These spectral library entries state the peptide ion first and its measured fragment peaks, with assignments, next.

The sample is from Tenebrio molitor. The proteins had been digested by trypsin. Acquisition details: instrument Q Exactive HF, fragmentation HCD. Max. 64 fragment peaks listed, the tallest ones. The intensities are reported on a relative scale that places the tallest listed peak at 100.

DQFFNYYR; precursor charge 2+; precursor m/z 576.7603
120.081 / 100 "Imm-F"; 171.149 / 63
129.103 / 53; 909.427 / 46 "y(6)"
133.061 / 41; 136.076 / 39 "Imm-Y"
244.093 / 38 "b(2)"; 762.358 / 37 "y(5)"
175.119 / 32 "y(1)"; 199.144 / 30
201.124 / 30; 221.129 / 26
615.290 / 23 "y(4)"; 143.118 / 23
625.292 / 22; 147.113 / 20
187.144 / 18; 173.129 / 15
110.072 / 15; 249.123 / 15
227.066 / 14 "b(2)-NH3"; 416.252 / 14
171.113 / 14; 763.349 / 14
130.086 / 13; 244.129 / 13
730.410 / 12; 617.326 / 12
953.508 / 11; 199.109 / 11
422.179 / 10; 200.447 / 10
229.118 / 10; 185.166 / 10
501.320 / 9; 729.382 / 9
840.420 / 9; 338.182 / 9 "y(2)"
798.430 / 9; 517.807 / 9
801.443 / 9; 666.333 / 9
216.096 / 8 "a(2)"; 216.133 / 8
215.139 / 8; 169.133 / 8
200.471 / 7; 129.066 / 7
226.083 / 7 "b(2)-H2O"; 530.301 / 7
183.150 / 7; 501.245 / 7 "y(3)"
158.093 / 7 "y(1)-NH3"; 200.139 / 7
199.179 / 7; 157.134 / 7
514.260 / 7; 744.443 / 6
218.150 / 6; 280.140 / 6
831.435 / 6; 209.057 / 6
521.251 / 6; 267.149 / 6
Probability: 99%